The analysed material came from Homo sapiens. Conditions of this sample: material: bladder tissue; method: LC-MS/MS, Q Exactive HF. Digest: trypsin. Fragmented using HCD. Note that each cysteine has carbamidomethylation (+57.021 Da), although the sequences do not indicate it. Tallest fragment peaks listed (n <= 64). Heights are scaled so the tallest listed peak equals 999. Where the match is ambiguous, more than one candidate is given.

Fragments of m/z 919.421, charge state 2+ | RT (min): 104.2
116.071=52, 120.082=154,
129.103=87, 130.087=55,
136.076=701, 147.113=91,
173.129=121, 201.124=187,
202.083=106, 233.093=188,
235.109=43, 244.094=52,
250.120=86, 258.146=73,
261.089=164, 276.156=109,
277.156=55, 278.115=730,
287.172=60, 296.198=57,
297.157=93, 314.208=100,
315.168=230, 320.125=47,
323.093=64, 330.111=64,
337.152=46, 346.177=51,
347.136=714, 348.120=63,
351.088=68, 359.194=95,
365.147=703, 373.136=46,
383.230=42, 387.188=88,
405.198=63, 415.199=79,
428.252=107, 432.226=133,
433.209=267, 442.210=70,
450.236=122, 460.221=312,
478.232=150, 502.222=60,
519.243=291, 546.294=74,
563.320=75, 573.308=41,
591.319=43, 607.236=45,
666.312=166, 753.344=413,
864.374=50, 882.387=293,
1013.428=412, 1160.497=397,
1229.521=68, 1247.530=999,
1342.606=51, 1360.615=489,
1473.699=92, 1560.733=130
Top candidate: YNSLLSFMESFNEEK (near certain, 99%)
PTMs: none | Species: Homo sapiens | Precursor neutral mass: 1836.827 Da | Residues whose order the peaks leave open: Y1-N2
Fragment ions:
mz,ion
147.113,y1
276.156,y2
405.198,y3
519.243,y4
666.312,y5
753.344,y6
882.387,y7
1013.428,y8
1160.497,y9
1247.530,y10
1360.615,y11
1473.699,y12
1560.733,y13
278.115,b2
365.147,b3
478.232,b4
591.319,b5
129.103,y1-18
130.087,y1-17
258.146,y2-18
387.188,y3-18
502.222,y4-17
864.374,y7-18
1229.521,y10-18
1342.606,y11-18
261.089,b2-17
347.136,b3-18
348.120,b3-17
460.221,b4-18
573.308,b5-18
250.120,a2
337.152,a3
450.236,a4
563.320,a5
173.129,internal SL-28
201.124,internal SL
202.083,internal NS
235.109,internal SF
244.094,internal NE
296.198,internal SLL-18
297.157,internal NSL-18
314.208,internal SLL
315.168,internal NSL
373.136,internal NEE
428.252,internal NSLL
120.082,immonium F
136.076,immonium Y